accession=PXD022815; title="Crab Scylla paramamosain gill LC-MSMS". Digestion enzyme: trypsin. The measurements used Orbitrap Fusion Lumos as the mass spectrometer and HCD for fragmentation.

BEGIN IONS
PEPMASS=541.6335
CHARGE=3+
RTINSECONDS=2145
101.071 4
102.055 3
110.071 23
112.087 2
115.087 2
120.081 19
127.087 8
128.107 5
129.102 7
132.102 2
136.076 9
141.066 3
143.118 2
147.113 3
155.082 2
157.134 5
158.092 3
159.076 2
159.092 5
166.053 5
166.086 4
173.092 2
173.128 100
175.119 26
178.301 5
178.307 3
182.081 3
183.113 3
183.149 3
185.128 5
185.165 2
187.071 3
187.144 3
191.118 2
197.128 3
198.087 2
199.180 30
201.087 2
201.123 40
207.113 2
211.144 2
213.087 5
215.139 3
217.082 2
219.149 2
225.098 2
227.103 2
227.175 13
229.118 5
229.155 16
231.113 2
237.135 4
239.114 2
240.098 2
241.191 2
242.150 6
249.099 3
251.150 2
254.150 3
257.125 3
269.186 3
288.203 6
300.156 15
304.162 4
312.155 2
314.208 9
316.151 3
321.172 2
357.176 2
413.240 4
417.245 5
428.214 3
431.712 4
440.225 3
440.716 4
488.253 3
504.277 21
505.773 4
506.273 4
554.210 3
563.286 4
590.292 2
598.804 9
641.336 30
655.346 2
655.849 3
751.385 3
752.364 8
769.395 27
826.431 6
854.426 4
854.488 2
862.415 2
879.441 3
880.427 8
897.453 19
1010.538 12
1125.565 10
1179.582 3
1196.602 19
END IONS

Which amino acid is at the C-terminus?
That is arginine (R).

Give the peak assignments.
175.119 (y1 +R), 304.162 (y2 +E), 417.245 (y3 +L), 504.277 (y4 +S), 641.336 (y5 +H), 321.172 (y5^2+), 769.395 (y6 +Q), 897.453 (y7 +Q), 1010.538 (y8 +L), 505.773 (y8^2+), 1125.565 (y9 +D), 563.286 (y9^2+), 1196.602 (y10 +A), 598.804 (y10^2+), 655.346 (y11^2+ +I), 201.123 (b2 +SI), 314.208 (b3 +L), 158.092 (y1-NH3), 751.385 (y6-H2O), 752.364 (y6-NH3), 879.441 (y7-H2O), 880.427 (y7-NH3), 440.225 (y7-H2O^2+), 440.716 (y7-NH3^2+), 1179.582 (y10-NH3), 590.292 (y10-NH3^2+), 183.113 (b2-H2O), 173.128 (a2), 157.134 (internal IA-CO), 159.076 (internal AD-CO), 185.128 (internal IA), 187.071 (internal AD), 199.180 (internal IL-CO), 225.098 (internal HS), 227.175 (internal IL), 229.118 (internal DL), 242.150 (internal LQ), 257.125 (internal QQ), 300.156 (internal IAD), 357.176 (internal DLQ), 413.240 (internal LIAD), 428.214 (internal ADLQ), 101.071 (imm. Q), 102.055 (imm. E), 110.071 (imm. H), 112.087 (imm. R-NH3), 506.273 (y8^2+ isotope), 655.849 (y11^2+ isotope)

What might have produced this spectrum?
SILIADLQQHSLER (high, 99%)

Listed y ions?
y1, y2, y3, y4, y5, y6, y7, y8, y9, y10 and y11.

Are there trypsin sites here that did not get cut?
None were missed.